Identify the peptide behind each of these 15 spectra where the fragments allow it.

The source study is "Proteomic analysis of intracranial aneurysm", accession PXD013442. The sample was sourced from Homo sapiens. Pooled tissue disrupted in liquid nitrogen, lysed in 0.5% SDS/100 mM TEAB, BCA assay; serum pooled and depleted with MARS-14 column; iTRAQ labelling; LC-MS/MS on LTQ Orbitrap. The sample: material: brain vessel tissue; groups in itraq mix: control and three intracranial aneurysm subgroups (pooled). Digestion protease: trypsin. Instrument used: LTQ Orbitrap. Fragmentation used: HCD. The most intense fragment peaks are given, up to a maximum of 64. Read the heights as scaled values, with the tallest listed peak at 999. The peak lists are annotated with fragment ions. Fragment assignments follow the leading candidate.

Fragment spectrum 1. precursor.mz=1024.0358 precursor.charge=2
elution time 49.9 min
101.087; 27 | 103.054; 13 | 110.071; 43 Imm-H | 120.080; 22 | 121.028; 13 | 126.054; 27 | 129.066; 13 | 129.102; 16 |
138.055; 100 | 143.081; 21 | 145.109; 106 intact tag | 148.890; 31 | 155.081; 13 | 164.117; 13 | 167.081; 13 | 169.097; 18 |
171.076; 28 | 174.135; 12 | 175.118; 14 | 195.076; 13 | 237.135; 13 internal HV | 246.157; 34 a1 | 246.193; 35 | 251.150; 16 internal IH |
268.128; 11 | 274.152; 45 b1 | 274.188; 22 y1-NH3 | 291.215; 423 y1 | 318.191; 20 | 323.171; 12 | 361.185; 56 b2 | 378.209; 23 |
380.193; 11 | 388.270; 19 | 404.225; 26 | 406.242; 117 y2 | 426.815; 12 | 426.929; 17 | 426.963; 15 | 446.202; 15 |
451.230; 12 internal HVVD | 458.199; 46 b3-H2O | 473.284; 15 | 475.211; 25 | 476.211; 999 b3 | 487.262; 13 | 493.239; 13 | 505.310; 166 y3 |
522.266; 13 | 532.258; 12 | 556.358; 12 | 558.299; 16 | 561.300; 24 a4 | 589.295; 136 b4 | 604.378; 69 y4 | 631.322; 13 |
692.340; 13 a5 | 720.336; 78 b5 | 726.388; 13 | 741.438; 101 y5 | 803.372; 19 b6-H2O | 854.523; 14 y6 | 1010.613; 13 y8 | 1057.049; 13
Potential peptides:
1. [iTRAQ4plex]-ESDIMTTN[Deamidated]GVIHVVDK[iTRAQ4plex] - 0.85
2. another sequence or form - 0.15
Bonds covered: 12 of 15
Measured neutral mass: 2046.057 Da
Residues whose order the peaks leave open: T6-N8, G9-V10

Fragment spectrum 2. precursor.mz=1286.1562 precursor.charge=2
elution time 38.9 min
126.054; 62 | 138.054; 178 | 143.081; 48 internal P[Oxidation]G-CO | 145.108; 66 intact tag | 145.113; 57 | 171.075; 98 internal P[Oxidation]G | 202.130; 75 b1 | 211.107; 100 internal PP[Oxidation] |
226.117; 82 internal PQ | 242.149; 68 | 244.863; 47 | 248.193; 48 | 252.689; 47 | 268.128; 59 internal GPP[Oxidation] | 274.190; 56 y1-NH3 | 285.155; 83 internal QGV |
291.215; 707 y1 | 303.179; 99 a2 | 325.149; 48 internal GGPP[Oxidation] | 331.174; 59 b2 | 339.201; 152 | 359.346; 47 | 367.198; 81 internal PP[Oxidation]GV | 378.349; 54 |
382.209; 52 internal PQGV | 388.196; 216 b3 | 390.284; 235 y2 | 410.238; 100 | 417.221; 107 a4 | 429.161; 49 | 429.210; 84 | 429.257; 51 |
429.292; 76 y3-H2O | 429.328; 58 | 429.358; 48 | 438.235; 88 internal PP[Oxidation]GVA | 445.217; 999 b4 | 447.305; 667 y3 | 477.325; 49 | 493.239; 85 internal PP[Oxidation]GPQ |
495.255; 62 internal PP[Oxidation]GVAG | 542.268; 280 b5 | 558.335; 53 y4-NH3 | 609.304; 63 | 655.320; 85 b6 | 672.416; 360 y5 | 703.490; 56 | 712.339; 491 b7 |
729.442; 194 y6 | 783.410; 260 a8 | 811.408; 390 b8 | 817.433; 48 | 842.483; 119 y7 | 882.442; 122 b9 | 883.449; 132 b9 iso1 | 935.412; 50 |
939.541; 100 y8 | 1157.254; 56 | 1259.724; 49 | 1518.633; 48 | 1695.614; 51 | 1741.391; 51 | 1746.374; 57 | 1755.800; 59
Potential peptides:
1. [iTRAQ4plex]-GEGGPP[Oxidation]GVAGPP[Oxidation]GGSGPAGPP[Oxidation]GPQGVK[iTRAQ4plex] - 0.65
2. another sequence or form - 0.35
Measured neutral mass: 2570.298 Da

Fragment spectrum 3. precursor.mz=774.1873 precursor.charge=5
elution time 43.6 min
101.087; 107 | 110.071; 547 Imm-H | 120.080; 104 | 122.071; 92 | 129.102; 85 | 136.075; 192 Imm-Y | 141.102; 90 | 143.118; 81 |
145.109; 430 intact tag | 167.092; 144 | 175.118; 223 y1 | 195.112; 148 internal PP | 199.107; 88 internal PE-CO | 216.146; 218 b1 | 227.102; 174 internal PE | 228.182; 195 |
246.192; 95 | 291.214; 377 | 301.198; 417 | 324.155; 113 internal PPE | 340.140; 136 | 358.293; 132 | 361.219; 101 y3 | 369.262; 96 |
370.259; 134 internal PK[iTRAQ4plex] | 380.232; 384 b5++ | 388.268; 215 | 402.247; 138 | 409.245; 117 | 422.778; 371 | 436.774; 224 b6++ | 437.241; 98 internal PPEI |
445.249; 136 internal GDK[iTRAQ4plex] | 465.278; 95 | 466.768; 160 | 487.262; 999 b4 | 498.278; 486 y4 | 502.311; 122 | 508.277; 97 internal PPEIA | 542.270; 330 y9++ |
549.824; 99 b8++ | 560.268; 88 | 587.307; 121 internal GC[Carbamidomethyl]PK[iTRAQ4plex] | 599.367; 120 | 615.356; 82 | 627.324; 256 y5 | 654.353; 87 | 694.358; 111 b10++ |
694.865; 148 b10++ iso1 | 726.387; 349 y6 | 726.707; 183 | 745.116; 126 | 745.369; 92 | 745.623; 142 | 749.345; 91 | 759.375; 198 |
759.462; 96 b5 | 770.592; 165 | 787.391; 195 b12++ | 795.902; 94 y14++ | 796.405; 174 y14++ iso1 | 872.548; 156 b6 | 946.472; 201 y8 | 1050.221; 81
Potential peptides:
1. [iTRAQ4plex]-AVGDK[iTRAQ4plex]LPEC[Carbamidomethyl]EADDGC[Carbamidomethyl]PK[iTRAQ4plex]PPEIAHGYVEHSVR selected as M+2 - 0.99
Bonds covered: 15 of 30
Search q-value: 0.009
Measured neutral mass: 3865.900 Da (M+2 peak)
Residues whose order the peaks leave open: V2-D4, P7-E8, C9-E10, A11-D12, D13-K17, P18-A22, G24-Y25, S29-V30

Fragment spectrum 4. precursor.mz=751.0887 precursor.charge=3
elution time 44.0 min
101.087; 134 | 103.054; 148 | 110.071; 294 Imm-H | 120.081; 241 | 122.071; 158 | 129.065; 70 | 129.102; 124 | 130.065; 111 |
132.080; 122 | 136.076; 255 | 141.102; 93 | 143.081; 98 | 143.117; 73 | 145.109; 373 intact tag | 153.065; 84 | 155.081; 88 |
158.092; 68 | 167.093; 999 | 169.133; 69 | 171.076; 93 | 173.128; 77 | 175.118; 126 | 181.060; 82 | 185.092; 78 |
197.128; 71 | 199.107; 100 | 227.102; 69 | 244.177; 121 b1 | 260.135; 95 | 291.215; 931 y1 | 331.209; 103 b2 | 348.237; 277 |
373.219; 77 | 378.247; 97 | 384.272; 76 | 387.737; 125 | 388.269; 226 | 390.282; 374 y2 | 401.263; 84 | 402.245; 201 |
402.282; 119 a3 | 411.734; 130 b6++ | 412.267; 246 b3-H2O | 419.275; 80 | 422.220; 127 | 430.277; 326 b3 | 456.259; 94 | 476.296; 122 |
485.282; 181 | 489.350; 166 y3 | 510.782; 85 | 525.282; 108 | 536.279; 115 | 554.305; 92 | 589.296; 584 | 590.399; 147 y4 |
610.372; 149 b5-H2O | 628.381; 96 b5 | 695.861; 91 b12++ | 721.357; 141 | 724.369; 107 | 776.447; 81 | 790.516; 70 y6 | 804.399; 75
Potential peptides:
1. [iTRAQ4plex]-VSVPTH[Carbamidomethyl]PEAVGDASLTVVK[iTRAQ4plex] - 0.70
2. another sequence or form - 0.30
Measured neutral mass: 2250.244 Da

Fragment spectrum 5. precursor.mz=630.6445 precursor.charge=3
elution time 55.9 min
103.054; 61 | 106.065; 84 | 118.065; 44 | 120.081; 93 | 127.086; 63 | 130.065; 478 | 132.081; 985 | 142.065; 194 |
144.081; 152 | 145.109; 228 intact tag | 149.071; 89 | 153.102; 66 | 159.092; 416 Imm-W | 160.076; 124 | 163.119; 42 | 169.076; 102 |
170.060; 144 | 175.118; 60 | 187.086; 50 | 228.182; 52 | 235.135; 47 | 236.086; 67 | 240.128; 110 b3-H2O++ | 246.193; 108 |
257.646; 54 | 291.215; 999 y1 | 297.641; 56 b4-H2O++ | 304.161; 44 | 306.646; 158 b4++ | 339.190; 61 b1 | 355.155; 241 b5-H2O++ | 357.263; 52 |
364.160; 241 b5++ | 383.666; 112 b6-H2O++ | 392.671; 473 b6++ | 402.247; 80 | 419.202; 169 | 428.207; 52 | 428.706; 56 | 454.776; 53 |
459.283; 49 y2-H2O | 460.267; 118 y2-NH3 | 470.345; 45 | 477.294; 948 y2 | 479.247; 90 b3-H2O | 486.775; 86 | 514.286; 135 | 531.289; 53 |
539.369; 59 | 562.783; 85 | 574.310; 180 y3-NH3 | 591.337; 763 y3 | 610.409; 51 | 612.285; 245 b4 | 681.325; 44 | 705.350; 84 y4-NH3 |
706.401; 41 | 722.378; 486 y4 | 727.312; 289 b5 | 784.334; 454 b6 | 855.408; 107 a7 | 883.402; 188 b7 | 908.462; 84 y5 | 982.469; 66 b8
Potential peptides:
1. [iTRAQ4plex]-H[Carbamidomethyl]GTDDGVVWMNWK[iTRAQ4plex] - 0.70
2. another sequence or form - 0.30
Measured neutral mass: 1888.912 Da

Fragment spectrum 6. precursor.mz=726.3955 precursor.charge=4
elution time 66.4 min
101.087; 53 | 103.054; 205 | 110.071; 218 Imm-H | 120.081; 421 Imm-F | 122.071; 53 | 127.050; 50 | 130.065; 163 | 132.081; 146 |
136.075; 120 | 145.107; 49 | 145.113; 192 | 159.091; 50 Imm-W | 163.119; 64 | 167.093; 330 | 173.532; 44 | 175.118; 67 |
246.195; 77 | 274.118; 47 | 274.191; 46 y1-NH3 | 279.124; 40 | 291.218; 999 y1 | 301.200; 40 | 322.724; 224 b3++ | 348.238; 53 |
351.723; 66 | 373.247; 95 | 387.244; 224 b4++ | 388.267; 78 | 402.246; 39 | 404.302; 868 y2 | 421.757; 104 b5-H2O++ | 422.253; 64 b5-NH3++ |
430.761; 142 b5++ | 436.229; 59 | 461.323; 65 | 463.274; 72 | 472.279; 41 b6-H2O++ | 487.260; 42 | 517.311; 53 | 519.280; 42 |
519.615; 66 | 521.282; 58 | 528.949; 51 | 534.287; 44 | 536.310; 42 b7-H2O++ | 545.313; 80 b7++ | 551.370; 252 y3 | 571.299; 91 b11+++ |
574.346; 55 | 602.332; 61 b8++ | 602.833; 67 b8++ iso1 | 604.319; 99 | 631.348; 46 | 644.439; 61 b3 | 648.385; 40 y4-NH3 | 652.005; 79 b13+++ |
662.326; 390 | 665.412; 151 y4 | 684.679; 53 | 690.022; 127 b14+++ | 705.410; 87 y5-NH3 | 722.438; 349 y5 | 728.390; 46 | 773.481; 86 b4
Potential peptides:
1. [iTRAQ4plex]-K[iTRAQ4plex]INESTQNWH[Carbamidomethyl]QLENIGNFIK[iTRAQ4plex] - 0.55
2. [iTRAQ4plex]-K[iTRAQ4plex]INESTQNWHQLE[Carbamidomethyl]NIGNFIK[iTRAQ4plex] - 0.15
3. another sequence or form - 0.30
The peaks do not settle the modification site.
Measured neutral mass: 2901.553 Da

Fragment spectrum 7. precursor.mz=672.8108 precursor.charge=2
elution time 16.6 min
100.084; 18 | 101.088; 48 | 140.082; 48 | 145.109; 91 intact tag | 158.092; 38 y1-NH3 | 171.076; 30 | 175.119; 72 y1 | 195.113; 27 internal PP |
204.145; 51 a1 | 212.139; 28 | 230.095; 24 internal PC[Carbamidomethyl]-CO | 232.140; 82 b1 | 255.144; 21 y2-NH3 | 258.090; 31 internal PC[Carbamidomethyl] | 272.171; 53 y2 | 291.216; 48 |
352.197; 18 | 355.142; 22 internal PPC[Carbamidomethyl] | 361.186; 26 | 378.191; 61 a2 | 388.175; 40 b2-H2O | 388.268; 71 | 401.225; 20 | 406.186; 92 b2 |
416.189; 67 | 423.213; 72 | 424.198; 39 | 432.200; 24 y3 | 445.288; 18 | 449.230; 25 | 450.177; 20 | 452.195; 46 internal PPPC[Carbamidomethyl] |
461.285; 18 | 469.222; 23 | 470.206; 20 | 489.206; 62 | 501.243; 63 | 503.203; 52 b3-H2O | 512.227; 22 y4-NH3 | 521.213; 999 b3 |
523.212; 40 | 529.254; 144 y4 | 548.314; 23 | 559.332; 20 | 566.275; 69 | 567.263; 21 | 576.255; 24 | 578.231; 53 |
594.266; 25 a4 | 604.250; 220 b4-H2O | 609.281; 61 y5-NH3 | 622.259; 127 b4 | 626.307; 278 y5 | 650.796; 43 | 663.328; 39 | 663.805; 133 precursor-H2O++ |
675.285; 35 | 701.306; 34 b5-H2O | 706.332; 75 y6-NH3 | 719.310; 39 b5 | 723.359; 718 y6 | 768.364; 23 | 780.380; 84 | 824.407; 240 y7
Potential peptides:
1. [iTRAQ4plex]-SC[Propionamide]DTPPPC[Carbamidomethyl]PR - 0.90
Bonds covered: 9 of 9
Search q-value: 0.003
Measured neutral mass: 1343.607 Da
Residues whose order the peaks leave open: none

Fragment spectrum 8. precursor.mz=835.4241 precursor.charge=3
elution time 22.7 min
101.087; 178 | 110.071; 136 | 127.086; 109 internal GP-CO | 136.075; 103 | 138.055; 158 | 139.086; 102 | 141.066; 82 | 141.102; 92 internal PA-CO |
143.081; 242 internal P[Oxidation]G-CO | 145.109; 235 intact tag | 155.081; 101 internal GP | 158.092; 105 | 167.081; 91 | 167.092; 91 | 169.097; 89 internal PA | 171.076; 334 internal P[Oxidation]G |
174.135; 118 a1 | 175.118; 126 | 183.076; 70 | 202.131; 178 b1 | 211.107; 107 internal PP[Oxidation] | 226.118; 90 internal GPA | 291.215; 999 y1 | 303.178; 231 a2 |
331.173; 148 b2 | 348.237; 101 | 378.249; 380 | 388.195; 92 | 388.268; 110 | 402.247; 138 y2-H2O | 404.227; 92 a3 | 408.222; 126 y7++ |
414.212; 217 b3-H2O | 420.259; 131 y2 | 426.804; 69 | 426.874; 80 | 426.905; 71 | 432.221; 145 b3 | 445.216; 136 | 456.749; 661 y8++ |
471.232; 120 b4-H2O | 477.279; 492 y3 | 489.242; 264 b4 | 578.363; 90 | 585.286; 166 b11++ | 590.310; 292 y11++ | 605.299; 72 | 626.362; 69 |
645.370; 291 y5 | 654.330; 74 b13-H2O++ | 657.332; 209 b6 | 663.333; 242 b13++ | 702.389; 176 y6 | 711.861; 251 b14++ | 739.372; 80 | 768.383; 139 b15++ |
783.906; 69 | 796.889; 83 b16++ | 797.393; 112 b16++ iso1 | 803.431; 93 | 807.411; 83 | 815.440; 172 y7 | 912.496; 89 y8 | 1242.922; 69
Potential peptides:
1. [iTRAQ4plex]-GETGPAGRP[Oxidation]GEVGPP[Oxidation]GPP[Oxidation]GPAGEK[iTRAQ4plex] - 0.70
2. another sequence or form - 0.30
Measured neutral mass: 2503.250 Da

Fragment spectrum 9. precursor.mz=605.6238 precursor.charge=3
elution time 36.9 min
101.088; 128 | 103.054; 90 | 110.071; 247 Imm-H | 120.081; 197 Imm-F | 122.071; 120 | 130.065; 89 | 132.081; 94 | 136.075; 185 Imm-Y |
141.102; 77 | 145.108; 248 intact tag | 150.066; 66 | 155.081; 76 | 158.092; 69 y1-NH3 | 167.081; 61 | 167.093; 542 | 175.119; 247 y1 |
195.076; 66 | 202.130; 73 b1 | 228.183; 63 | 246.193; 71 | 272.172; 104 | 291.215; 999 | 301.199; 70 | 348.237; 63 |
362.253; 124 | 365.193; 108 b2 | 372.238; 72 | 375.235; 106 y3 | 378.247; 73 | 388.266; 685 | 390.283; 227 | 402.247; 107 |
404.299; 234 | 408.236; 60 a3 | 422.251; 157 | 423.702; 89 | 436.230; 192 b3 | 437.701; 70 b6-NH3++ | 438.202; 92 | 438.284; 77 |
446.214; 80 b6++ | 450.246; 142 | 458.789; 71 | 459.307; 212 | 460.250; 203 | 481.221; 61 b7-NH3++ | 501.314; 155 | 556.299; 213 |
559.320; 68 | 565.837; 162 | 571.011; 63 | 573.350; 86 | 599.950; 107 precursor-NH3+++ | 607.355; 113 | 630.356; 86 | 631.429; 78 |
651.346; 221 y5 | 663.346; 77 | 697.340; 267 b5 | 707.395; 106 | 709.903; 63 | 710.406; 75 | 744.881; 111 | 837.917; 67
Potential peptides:
1. [iTRAQ4plex]-GYAFNH[Carbamidomethyl]SADFETVR - 0.90
Bonds covered: 8 of 13
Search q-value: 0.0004
Measured neutral mass: 1813.850 Da
Residues whose order the peaks leave open: F4-N5, S7-D9, F10-E11, T12-V13

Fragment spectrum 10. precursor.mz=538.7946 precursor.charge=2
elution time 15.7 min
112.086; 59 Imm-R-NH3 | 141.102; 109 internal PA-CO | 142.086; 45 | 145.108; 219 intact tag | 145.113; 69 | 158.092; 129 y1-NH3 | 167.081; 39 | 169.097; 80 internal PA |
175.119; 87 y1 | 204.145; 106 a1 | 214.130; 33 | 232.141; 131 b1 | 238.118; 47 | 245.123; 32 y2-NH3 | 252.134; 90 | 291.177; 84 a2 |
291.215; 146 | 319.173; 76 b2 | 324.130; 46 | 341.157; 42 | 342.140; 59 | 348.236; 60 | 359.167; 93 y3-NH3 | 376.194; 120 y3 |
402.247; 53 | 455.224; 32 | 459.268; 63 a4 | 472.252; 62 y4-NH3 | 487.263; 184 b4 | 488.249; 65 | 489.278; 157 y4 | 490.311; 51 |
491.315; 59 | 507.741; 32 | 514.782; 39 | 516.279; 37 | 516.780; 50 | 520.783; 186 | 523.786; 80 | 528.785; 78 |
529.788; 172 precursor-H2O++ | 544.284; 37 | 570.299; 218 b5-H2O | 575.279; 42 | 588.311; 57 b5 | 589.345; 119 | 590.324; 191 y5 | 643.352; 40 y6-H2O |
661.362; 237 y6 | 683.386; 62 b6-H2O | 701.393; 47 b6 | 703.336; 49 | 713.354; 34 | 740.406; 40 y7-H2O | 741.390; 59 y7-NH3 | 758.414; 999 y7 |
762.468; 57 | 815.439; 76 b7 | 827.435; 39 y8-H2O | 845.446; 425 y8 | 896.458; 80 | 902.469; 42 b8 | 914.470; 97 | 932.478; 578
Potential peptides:
1. [iTRAQ4plex]-SSPATLNSR - 0.99
Bonds covered: 8 of 8
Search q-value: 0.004
Measured neutral mass: 1075.575 Da
Residues whose order the peaks leave open: none

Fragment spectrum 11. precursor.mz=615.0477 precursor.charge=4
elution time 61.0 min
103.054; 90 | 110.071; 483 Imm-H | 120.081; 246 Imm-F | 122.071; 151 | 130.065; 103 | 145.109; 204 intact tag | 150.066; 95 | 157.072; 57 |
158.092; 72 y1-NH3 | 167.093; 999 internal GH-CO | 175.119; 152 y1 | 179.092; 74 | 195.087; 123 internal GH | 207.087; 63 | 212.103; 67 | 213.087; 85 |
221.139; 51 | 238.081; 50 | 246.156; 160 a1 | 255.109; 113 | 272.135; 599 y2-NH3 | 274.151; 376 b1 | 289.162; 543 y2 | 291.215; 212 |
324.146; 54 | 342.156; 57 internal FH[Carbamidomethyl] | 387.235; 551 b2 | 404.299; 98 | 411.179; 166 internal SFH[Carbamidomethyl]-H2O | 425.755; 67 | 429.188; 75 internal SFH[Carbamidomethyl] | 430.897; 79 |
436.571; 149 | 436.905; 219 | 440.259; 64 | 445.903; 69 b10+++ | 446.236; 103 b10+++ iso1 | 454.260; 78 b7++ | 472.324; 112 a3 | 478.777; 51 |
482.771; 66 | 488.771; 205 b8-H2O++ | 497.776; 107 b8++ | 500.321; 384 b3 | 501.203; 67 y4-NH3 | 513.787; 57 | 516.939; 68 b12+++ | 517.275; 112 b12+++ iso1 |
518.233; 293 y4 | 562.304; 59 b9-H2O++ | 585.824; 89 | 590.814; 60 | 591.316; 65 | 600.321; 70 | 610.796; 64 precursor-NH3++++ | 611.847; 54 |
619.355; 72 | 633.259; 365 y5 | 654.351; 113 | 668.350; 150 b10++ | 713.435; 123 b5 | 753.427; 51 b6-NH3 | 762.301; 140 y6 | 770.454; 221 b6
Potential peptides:
1. [iTRAQ4plex]-EIINVGHSFH[Carbamidomethyl]VNFEDNDNR - 0.60
2. [iTRAQ4plex]-EIINVGH[Carbamidomethyl]SFHVNFEDNDNR - 0.15
3. another sequence or form - 0.25
The peaks do not settle the modification site.
Measured neutral mass: 2456.162 Da

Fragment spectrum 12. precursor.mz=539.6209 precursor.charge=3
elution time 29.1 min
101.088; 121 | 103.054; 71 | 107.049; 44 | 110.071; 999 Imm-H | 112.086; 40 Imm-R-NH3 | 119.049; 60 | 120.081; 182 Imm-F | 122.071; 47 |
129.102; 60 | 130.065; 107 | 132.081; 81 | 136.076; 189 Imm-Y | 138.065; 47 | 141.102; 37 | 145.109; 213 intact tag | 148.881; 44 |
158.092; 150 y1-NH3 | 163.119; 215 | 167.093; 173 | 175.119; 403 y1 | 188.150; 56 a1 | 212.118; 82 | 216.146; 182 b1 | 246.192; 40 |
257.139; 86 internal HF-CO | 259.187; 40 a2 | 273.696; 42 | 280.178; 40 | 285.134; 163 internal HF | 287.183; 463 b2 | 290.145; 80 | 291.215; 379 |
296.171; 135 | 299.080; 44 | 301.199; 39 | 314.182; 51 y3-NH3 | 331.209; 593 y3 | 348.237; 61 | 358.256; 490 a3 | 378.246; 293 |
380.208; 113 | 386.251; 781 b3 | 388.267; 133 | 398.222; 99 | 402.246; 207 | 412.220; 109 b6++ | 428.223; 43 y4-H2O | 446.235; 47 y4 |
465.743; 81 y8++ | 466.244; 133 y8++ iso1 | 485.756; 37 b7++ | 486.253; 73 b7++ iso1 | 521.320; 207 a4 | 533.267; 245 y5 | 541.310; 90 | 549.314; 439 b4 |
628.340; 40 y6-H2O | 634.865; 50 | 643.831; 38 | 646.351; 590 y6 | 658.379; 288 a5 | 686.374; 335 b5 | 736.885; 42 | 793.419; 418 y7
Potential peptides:
1. [iTRAQ4plex]-AAVYHHFISDGVR selected as M+1 - 0.99
Bonds covered: 11 of 12
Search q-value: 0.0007
Measured neutral mass: 1615.841 Da (M+1 peak)
Residues whose order the peaks leave open: G11-V12

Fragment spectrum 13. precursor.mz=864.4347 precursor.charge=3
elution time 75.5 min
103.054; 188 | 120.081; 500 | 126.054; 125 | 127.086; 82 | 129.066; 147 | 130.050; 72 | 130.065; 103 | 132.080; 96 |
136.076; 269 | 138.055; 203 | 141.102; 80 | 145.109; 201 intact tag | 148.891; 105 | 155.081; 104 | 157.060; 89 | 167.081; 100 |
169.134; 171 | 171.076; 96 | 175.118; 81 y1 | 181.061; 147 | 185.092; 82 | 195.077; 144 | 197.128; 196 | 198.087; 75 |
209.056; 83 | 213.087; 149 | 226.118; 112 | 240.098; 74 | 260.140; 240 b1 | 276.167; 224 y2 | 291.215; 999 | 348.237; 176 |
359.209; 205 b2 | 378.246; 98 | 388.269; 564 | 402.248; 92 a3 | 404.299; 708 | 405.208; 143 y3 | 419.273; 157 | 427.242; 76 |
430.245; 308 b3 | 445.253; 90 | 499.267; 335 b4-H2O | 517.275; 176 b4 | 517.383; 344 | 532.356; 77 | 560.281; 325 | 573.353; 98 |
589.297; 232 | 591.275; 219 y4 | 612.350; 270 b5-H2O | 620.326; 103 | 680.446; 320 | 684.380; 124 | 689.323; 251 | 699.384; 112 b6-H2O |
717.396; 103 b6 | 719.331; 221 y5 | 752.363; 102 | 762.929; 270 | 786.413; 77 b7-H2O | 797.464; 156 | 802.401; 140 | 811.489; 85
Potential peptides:
1. [iTRAQ4plex]-DVASLSSQLQDTQELLQE[Carbamidomethyl]ETR - 0.65
2. [iTRAQ4plex]-DVASLSSQLQDTQELLQEE[Carbamidomethyl]TR - 0.05
3. another sequence or form - 0.30
The peaks do not settle the modification site.
Measured neutral mass: 2590.282 Da

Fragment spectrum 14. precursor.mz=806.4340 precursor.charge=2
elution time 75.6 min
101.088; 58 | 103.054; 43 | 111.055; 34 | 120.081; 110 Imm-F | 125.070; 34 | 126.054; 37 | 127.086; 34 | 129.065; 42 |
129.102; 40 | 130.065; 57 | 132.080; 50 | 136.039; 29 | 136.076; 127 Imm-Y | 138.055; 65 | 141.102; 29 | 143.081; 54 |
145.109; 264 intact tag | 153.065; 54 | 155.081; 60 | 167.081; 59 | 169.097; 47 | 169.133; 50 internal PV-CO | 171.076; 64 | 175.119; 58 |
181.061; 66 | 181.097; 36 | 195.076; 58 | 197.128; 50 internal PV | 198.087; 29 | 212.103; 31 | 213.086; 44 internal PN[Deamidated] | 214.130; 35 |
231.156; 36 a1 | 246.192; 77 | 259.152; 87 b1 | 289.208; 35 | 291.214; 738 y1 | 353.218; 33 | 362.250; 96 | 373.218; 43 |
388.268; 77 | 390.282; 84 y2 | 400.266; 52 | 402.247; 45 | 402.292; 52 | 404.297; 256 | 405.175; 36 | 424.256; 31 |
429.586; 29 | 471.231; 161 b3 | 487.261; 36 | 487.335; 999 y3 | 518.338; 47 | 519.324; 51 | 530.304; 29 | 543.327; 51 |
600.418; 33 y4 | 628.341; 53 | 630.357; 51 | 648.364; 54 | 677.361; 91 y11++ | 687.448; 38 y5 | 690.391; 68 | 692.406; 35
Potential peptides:
1. [iTRAQ4plex]-NPN[Deamidated]GYSFSIPVK[iTRAQ4plex] - 0.95
Bonds covered: 7 of 11
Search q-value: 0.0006
Measured neutral mass: 1610.853 Da
Residues whose order the peaks leave open: P2-N3, G4-F7

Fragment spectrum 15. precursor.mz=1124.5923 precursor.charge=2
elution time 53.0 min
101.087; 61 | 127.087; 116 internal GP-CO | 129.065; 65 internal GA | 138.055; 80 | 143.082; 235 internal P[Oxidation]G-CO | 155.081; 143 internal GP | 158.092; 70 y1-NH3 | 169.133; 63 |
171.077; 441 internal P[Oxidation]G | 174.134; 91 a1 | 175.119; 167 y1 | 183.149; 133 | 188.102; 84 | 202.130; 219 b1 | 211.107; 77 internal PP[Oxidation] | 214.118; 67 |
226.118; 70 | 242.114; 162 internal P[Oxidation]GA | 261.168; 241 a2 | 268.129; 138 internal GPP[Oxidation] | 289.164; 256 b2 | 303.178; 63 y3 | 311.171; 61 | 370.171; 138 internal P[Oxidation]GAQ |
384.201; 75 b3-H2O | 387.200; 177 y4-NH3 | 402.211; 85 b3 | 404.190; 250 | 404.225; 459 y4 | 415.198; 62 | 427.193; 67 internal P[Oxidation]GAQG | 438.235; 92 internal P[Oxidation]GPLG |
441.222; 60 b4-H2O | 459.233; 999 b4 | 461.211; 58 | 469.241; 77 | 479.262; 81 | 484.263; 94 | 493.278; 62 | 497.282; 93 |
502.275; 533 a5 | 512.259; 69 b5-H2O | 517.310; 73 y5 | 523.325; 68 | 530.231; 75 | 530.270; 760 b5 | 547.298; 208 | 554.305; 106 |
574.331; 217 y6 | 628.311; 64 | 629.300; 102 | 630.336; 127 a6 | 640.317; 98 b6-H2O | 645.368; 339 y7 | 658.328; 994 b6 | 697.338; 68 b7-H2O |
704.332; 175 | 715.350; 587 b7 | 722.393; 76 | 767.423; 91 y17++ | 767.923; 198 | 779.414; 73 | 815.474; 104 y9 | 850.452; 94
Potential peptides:
1. [iTRAQ4plex]-GSP[Oxidation]GAQGPP[Oxidation]GAP[Oxidation]GPLGIAGITGAR - 0.60
2. another sequence or form - 0.40
Measured neutral mass: 2247.170 Da